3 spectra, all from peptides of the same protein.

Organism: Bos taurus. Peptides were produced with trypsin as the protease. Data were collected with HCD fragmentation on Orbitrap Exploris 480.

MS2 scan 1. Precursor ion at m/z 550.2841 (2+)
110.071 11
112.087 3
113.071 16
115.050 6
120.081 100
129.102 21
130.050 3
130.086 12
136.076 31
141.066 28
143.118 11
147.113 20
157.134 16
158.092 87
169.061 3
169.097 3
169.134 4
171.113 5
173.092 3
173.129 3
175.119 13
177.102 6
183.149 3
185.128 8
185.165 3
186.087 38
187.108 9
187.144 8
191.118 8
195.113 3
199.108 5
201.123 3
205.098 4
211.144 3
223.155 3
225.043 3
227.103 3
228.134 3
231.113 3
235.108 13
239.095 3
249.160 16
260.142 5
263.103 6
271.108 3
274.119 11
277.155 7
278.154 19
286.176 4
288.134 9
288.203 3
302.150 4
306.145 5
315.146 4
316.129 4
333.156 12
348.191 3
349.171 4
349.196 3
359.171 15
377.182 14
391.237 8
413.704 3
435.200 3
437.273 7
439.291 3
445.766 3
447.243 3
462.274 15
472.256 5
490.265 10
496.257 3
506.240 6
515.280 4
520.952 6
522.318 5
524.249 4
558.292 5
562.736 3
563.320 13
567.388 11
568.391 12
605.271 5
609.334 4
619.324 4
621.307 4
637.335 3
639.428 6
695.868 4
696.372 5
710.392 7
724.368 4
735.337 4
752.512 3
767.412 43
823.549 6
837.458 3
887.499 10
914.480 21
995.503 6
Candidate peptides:
  NAFGFTALMK (0.99)
Labelled peaks: 147.113 y1, 278.154 y2, 391.237 y3, 462.274 y4, 563.320 y5, 710.392 y6, 767.412 y7, 914.480 y8, 186.087 b2, 333.156 b3, 129.102 y1-H2O, 130.086 y1-NH3, 260.142 y2-H2O, 169.061 b2-NH3, 315.146 b3-H2O, 316.129 b3-NH3, 158.092 a2, 157.134 internal AL-CO, 173.092 internal TA, 177.102 internal FG-CO, 185.128 internal AL, 205.098 internal FG, 286.176 internal TAL, 288.134 internal GFT-H2O, 306.145 internal GFT, 377.182 internal GFTA, 120.081 immonium F

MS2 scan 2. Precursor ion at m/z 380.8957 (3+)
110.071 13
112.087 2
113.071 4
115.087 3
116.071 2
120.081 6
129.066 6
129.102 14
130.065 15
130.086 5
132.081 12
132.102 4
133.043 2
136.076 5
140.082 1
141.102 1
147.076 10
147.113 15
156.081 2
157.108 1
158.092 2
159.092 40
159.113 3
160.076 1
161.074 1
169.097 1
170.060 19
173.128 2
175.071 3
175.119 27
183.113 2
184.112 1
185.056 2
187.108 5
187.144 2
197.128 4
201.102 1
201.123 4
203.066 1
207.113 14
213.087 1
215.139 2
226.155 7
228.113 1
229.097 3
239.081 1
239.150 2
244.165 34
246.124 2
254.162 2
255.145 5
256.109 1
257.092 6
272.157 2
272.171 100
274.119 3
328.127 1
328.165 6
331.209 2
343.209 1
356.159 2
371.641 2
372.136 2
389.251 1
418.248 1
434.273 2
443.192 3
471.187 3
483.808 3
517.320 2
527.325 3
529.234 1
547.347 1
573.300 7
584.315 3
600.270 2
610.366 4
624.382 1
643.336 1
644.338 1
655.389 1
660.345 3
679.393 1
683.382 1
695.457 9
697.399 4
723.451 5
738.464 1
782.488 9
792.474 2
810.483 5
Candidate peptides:
  SSVRPGVTIPK (0.99)
Labelled peaks: 147.113 y1, 244.165 y2, 434.273 y8++, 483.808 y9++, 527.325 y10++, 175.071 b2, 584.315 b6, 683.382 b7, 129.102 y1-H2O, 130.086 y1-NH3, 226.155 y2-H2O, 207.113 b4-NH3++, 255.145 b5-H2O++, 147.076 a2, 655.389 a7, 112.087 immonium R-NH3

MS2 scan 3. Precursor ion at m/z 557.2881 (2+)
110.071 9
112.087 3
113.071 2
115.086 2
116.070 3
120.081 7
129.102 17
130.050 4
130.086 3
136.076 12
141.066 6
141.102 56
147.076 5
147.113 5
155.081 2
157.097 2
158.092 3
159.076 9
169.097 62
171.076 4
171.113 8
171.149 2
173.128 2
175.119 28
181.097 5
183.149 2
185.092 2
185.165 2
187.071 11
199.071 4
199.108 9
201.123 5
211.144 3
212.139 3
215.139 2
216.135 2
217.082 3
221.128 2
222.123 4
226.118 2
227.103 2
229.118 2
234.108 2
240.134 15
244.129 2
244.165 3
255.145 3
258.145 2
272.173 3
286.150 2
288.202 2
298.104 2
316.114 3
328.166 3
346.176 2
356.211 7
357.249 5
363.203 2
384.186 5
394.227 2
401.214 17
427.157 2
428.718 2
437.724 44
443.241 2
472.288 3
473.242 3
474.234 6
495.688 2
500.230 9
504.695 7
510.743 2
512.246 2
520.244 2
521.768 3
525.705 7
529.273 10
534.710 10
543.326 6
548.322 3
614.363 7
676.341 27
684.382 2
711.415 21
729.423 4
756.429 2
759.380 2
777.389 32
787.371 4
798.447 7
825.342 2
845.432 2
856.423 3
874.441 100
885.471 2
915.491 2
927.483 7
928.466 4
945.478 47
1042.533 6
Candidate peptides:
  APAPTFQPER (0.99)
Labelled peaks: 175.119 y1, 401.214 y3, 529.273 y4, 676.341 y5, 777.389 y6, 874.441 y7, 437.724 y7++, 945.478 y8, 473.242 y8++, 1042.533 y9, 521.768 y9++, 169.097 b2, 240.134 b3, 158.092 y1-NH3, 286.150 y2-H2O, 384.186 y3-NH3, 512.246 y4-NH3, 759.380 y6-H2O, 856.423 y7-H2O, 428.718 y7-H2O++, 222.123 b3-H2O, 141.102 a2, 212.139 a3, 171.113 internal PT-CO, 181.097 internal PT-H2O, 199.108 internal PT, 226.118 internal QP, 227.103 internal PE, 328.166 internal PTF-H2O, 346.176 internal PTF, 474.234 internal PTFQ, 112.087 immonium R-NH3, 120.081 immonium F

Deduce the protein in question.
Ankyrin repeat domain 33B (ANKRD33B, E1BQ20).

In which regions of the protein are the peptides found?
NAFGFTALMK (187-196), SSVRPGVTIPK (410-420), APAPTFQPER (426-435).

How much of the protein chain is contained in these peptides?
Sequence coverage is 6% (31 of 488 residues).